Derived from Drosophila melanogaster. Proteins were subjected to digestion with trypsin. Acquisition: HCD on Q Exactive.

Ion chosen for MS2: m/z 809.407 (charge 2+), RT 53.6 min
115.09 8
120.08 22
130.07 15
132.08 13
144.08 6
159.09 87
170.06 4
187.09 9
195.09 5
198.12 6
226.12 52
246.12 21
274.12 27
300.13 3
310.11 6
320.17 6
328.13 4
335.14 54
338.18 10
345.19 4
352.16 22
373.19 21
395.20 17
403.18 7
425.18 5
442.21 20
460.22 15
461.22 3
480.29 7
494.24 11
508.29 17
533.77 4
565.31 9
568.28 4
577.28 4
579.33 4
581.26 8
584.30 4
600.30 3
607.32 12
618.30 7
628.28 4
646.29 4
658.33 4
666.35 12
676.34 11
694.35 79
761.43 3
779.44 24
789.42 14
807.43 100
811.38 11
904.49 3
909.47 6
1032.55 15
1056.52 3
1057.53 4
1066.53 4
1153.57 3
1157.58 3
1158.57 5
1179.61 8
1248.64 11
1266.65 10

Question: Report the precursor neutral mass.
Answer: In daltons, 1616.799, from (m/z − 1.00728) × 2.

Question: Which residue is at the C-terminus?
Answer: Phenylalanine (F).

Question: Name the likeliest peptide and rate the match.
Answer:
1. LSHGLGEIPQFSWF	confident, 99%

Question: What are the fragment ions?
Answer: 352.16 [y2]; 811.38 [y6]; 338.18 [b3]; 395.20 [b4]; 508.29 [b5]; 565.31 [b6]; 694.35 [b7]; 807.43 [b8]; 904.49 [b9]; 1032.55 [b10]; 1179.61 [b11]; 1266.65 [b12]; 320.17 [b3-H2O]; 676.34 [b7-H2O]; 789.42 [b8-H2O]; 1248.64 [b12-H2O]; 480.29 [a5]; 666.35 [a7]; 779.44 [a8]; 195.09 [internal-HG]; 198.12 [internal-PQ-CO]; 226.12 [internal-PQ]; 246.12 [internal-SW-CO]; 274.12 [internal-SW]; 373.19 [internal-PQF]; 460.22 [internal-PQFS]; 646.29 [internal-PQFSW]; 120.08 [Imm-F]; 159.09 [Imm-W]